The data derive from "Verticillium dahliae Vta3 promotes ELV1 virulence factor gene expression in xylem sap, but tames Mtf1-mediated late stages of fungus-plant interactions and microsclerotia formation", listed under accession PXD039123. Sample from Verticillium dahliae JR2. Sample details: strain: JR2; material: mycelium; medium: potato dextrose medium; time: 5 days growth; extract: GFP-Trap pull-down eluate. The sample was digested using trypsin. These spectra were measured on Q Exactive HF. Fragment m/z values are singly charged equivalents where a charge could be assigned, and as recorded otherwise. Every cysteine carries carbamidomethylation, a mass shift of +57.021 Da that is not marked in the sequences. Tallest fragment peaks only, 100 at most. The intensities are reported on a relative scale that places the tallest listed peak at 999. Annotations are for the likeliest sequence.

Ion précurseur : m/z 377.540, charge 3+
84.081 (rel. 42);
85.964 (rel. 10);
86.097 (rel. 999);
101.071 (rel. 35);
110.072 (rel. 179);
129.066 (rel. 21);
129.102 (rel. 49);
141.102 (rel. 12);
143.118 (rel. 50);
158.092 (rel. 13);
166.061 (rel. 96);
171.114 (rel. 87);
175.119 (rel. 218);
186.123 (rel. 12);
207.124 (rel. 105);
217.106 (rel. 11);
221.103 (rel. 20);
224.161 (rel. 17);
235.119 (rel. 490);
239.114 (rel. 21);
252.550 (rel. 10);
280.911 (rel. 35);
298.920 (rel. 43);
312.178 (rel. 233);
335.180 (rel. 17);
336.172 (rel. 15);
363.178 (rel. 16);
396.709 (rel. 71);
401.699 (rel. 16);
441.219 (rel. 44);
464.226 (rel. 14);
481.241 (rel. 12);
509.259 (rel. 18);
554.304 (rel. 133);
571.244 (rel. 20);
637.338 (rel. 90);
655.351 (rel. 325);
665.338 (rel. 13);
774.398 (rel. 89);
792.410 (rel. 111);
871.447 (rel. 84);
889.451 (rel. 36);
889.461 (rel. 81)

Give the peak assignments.
y1	175.12
y2	312.18
y3	441.22
y4	554.30
y5	655.35
y6	792.41
y6 2+	396.71
y7	889.46
y9 2+	509.26
b2	171.11
y1-NH3	158.09
y5-H2O	637.34
y6-H2O	774.40
y7-H2O	871.45
a2	143.12
internal-GA-CO	101.07
internal-GA	129.07
internal-PH-CO	207.12
internal-HT-H2O	221.10
internal-PH	235.12
internal-HT	239.11
internal-GAPH	363.18
internal-HTLE	481.24
imm L/I	86.10
imm H	110.07

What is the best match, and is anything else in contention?
IGAPHTLEHR
Conf.: 0.99

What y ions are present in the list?
y1, y2, y3, y4, y5, y6, y7 and y9.